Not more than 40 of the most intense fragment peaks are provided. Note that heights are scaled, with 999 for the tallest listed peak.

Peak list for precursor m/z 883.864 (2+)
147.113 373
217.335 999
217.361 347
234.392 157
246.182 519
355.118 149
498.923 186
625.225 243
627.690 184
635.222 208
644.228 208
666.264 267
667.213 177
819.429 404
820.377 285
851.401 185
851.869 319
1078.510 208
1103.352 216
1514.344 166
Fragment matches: 246.182 = y_2, 147.113 = y_1, 851.869 = prec-CH4SO²⁺, 625.225 = b_5, 1103.352 = b_9, 1078.510 = y_10-CH4SO, 667.213 = b_11-H2O²⁺, 355.118 = b_3-H2O
First choice: (ac)-SDQDHSM(ox)DEM(ox)TAVVK (90%)
PTMs: acetylation on the N-terminus, oxidation on M7 and oxidation on M10; Calculated mass: 1765.7135 Da; Explained intensity: 38%; Backbone bonds with an ion: 4 of 14; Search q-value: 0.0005; Protein match: Transcription factor Sp1 (SP1, P08047); Location: 2-16; Protein's organism: Homo sapiens; Precursor neutral mass: 1765.713 Da

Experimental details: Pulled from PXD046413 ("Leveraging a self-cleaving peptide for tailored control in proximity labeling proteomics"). The sample was sourced from Homo sapiens. Experimental condition: material: cells; extract: streptavidin pull-down of biotinylated proteins. Proteins were cut into peptides with trypsin. Note that the instrument was Q Exactive HF. Fragments with a clear isotope pattern were recalculated as singly charged ions.